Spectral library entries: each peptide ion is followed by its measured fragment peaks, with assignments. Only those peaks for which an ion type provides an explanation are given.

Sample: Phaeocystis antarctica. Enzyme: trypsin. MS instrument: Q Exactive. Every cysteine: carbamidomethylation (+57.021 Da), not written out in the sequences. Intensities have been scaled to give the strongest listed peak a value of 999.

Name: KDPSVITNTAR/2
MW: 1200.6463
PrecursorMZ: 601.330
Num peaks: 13
84.081 999 K-NH3 immonium
86.097 217 L/I immonium
175.118 76 y1
226.119 332 b2-H2O
244.129 293 b2
266.150 85 int PSV-H2O
284.159 52 int PSV
479.769 102 y9^2
562.291 219 y5
675.377 310 y6
774.445 62 y7
861.474 225 y8
958.526 596 y9
Posterior probability: 99%